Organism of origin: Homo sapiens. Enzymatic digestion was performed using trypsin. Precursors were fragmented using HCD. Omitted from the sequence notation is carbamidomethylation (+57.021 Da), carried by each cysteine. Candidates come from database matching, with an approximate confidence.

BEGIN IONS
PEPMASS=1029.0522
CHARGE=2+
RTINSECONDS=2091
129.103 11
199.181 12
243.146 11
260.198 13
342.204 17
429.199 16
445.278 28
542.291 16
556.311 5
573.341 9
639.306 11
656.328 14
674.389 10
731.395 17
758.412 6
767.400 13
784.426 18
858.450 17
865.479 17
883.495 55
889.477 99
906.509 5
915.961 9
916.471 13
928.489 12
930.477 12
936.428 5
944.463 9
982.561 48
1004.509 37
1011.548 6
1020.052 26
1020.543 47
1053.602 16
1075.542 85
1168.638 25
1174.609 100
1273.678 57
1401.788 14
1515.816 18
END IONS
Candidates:
1) LLDAENKVVAN[Deamidated]GTGTQGQLK (confidence 0.99)
Modifications: deamidation on N11
Monoisotopic mass: 2056.0800 Da
Backbone bonds with an ion: 14 of 19
Protein's organism: Homo sapiens
Annotated peaks: 129.103: y(1)-H2O, 199.181: a(2), 243.146: internal NK, 260.198: y(2), 342.204: b(3), 429.199: internal LDAE, 445.278: y(4), 542.291: b(5), 556.311: y(5)-NH3, 573.341: y(5), 639.306: b(6)-NH3, 656.328: b(6), 674.389: y(6), 731.395: y(7), 758.412: y(15)++, 767.400: b(7)-NH3, 784.426: b(7), 858.450: y(17)++, 865.479: b(8)-H2O, 883.495: b(8), 889.477: y(9), 915.961: y(18)++, 982.561: b(9), 1004.509: y(10), 1020.052: precursor-H2O++, 1020.543: precursor-NH3++, 1053.602: b(10), 1075.542: y(11), 1168.638: b(11), 1174.609: y(12), 1273.678: y(13), 1401.788: y(14), 1515.816: y(15)